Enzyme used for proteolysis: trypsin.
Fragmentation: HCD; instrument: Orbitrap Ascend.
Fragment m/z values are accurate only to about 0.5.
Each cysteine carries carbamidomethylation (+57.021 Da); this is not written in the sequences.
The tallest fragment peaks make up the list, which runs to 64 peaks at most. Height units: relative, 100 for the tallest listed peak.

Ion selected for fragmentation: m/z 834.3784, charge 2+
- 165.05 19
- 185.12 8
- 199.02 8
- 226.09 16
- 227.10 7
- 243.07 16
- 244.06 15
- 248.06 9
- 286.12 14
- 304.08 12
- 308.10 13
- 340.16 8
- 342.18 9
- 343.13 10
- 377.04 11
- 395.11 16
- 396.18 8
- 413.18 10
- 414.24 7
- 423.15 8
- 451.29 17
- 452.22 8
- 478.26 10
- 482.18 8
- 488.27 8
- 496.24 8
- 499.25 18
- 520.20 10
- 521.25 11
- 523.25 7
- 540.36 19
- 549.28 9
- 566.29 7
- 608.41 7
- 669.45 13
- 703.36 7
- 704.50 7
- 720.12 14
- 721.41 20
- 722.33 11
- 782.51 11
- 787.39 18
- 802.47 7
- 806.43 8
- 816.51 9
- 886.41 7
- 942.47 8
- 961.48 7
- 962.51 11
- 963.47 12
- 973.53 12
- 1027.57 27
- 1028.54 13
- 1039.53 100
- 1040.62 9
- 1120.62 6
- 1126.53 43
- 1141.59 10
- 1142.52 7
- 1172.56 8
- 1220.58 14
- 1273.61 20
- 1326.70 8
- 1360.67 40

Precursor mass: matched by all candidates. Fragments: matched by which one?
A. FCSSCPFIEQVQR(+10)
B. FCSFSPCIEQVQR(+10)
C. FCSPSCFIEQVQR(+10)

Option B.

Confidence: confident, 99%
Fragment ions:
y1	185.12
y4	540.36
y5	669.45
y6	782.51
y7	942.47
y8	1039.53
y8++	520.20
y9	1126.53
y10	1273.61
y11	1360.67
b2	308.10
b3	395.11
b7	886.41
y4-NH3	523.25
b3-H2O	377.04
y8 isotope	1040.62